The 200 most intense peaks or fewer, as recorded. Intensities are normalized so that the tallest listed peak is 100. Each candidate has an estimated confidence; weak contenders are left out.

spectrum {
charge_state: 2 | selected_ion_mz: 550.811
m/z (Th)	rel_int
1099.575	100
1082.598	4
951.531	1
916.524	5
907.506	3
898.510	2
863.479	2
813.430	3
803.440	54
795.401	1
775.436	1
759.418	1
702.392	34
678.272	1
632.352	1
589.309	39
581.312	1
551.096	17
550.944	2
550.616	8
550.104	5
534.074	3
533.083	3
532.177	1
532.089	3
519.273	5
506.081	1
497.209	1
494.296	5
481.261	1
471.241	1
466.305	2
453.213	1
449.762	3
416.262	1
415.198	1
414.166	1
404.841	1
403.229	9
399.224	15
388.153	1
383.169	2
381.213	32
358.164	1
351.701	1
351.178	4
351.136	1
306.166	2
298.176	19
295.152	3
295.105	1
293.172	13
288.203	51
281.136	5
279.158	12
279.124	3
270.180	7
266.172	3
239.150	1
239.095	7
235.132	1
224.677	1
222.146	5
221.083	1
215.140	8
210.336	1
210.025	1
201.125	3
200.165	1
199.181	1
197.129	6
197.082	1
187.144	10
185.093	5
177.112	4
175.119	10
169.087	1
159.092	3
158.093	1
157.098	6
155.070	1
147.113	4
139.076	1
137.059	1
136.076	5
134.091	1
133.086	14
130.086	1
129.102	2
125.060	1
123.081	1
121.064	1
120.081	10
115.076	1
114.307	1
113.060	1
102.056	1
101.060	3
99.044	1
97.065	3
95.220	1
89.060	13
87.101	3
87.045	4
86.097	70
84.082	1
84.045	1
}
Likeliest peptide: (fo)-GVLTLWDLR
Chance of being right: 85%
Alternative assignments: another sequence or form, 15%
Mods: formylation on the N-terminus
Share of listed intensity explained: 55%
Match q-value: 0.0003
Fragment ions:
86.097	immonium L/I
87.101	immonium L/I iso1
157.098	a_2
158.093	y_1-NH3
159.092	immonium W
175.119	y_1
185.093	b_2
187.144	int. LT-CO
197.129	int. LT-H2O
215.140	int. LT
270.180	a_3
288.203	y_2
298.176	b_3
351.701	y_5++
381.213	b_4-H2O
399.224	b_4
403.229	y_3
415.198	int. LWD
449.762	y_7-H2O++
494.296	b_5-H2O
589.309	y_4
702.392	y_5
795.401	b_7-H2O
803.440	y_6
898.510	y_7-H2O
916.524	y_7

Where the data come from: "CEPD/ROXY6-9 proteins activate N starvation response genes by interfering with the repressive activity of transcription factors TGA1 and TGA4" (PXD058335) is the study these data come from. This sample is of Arabidopsis thaliana origin. The sample: strain: Col-0; material: root; treatment: biotin 150 µM, 1 h; extract: streptavidin pull-down of biotinylated proteins. Peptides were generated by digestion with trypsin. What were the spectra measured on? Q Exactive HF. The peak lists were processed by MaxQuant, which moves fragments of known charge to their 1+ m/z.